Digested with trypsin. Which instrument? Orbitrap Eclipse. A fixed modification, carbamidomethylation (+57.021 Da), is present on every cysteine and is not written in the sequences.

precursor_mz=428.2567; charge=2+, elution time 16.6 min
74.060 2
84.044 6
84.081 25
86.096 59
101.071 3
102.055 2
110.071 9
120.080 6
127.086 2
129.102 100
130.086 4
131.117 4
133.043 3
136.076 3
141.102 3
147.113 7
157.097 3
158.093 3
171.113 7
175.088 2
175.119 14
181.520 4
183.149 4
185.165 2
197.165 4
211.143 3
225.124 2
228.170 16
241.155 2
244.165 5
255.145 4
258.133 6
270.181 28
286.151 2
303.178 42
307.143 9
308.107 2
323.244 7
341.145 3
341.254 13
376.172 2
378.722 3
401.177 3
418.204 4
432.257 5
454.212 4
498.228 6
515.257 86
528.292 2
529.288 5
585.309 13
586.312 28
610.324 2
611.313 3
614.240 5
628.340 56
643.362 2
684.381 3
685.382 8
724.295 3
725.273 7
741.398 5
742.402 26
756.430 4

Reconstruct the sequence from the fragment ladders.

The 2+ precursor ion, m/z 428.2567, has neutral mass 854.499 Da.

y ions read from the C-terminal end; the starting point is water plus a proton (19.018):
y1 175.119: +156.101 = R
y 303.178: +128.059 = perhaps Q, or A + G (order unknown)
y 418.204: +115.026 = D
y 515.257: +97.053 = P
y 628.340: +113.083 = L/I
y 756.430: +128.090 = K
Beyond the last y ion, up to the whole peptide (MH+): 99.08 = V

The b series goes from the N-terminus, and its starting value is a proton (1.007):
b2 228.170: +227.163 = perhaps K + V (order unknown)
b3 341.254: +113.084 = L/I

From these steps alone: VKLPD{128.059}R. Leu and Ile weigh the same, so both are written L.

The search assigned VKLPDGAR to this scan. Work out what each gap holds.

GA weighs 128.059, for the gap of 128.059.
Total: 854.497 Da calculated, 854.499 Da from the precursor.

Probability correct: 99%
Annotation:
* 84.081 = Imm-K-NH3
* 86.096 = Imm-L/I
* 158.093 = y(1)-NH3
* 175.119 = y(1)
* 211.143 = b(2)-NH3
* 228.170 = b(2)
* 258.133 = y(5)++
* 286.151 = y(3)-NH3
* 303.178 = y(3)
* 323.244 = b(3)-H2O
* 341.145 = internal-PDGA
* 341.254 = b(3)
* 378.722 = y(7)++
* 401.177 = y(4)-NH3
* 418.204 = y(4)
* 498.228 = y(5)-NH3
* 515.257 = y(5)
* 611.313 = y(6)-NH3
* 628.340 = y(6)
* 756.430 = y(7)
Apparently also in the isolation window: IGVGGAQPR [z=2] - b(2) 171.113, b(3) 270.181, y(5) 528.292, y(6) 585.309, y(7) 684.381, y(8) 741.398